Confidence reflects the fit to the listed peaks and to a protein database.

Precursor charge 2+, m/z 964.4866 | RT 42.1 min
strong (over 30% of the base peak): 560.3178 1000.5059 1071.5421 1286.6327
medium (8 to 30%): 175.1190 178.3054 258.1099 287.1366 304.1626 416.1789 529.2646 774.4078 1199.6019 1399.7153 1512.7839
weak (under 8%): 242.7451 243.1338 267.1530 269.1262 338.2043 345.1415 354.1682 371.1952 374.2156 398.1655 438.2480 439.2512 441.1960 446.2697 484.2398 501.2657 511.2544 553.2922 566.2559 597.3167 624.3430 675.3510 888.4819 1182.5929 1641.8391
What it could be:
#1 ASQELLSQAPEVDTVANR | good
Modified residues: none | Chemical formula: C80H134N24O31 | Calculated mass: 1926.9647 Da | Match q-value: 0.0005
Peak annotations:
y_1: 175.12
int(EL): 243.13
int(QE): 258.11
b_3-H2O: 269.13
b_3: 287.14
int(SQE): 345.14
int(QEL): 371.20
b_4-H2O: 398.17
b_4: 416.18
int(PEVD): 441.20
a_5: 501.27
b_5-H2O: 511.25
b_5: 529.26
y_5: 560.32
b_6-H2O: 624.34
y_6: 675.35
y_7: 774.41
y_9: 1000.51
y_10: 1071.54
y_11-NH3: 1182.59
y_11: 1199.60
y_12: 1286.63
y_13: 1399.72
y_14: 1512.78
y_15: 1641.84

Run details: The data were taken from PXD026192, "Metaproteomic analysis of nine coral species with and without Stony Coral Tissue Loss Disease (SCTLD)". Sample details: organism: Pseudodiploria clivosa; material: coral nubbin (tissue with skeleton). Digestion enzyme: trypsin. The instrument used was Orbitrap Fusion Lumos.